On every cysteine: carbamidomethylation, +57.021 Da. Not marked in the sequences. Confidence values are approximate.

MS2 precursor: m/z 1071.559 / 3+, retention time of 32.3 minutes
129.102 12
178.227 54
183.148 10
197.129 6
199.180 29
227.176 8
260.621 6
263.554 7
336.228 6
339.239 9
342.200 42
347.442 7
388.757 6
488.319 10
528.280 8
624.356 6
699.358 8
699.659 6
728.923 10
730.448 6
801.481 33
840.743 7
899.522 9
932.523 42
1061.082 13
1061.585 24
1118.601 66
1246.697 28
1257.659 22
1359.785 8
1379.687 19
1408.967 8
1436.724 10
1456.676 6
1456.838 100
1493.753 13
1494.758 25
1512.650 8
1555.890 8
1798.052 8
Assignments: 488.32 is y4 | 730.45 is y6 +LE | 801.48 is y7 +A | 932.52 is y8 +M | 1118.60 is y9 +W | 1246.70 is y10 +K | 1359.79 is y11 +I | 1456.84 is y12 +P | 728.92 is y12 2+ | 1555.89 is y13 +V | 1798.05 is y16 +GGK | 899.52 is y16 2+ | 1061.08 is y19 2+ +HAD | 1257.66 is y22 2+ +TEY | 1379.69 is y24 2+ +DE | 1493.75 is y26 2+ +DI | 227.18 is b2 +LL | 342.20 is b3 +D | 699.36 is b6 +IDE | 199.18 is a2 | 197.13 is internal-VP | 339.24 is internal-PIK | 1061.59 is y19 2+ M+1
Best match: LLDIDETEYHADGGKVPIKWMALESILR (99%)
Mods: none
Elemental formula: C145H230N36O44S
Calculated monoisotopic mass: 3211.6587 Da
Intensity explained: 73%
Cleavages seen: 15 of 27
Source protein: Receptor tyrosine-protein kinase erbB-2 (ERBB2, P04626)
Residues: 869-896
Taxon: Homo sapiens
Residues the ladder does not order: D5-E6, T7-Y9, H10-D12, G13-K15, L23-E24, S25-R28

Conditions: The analysed material came from Homo sapiens. ErbB2 immunoprecipitation, SDS-PAGE, ~185 kDa band excised, reduced, alkylated, in-gel trypsin digestion; nanoLC C18 on Orbitrap Fusion Lumos, top-10 DDA with HexNAc oxonium ion (m/z 204.087) triggered stepped HCD and CID. Experimental condition: material: ErbB2 immunoprecipitate, gel band. Protein cleavage by trypsin. Tandem mass spectra were obtained by HCD.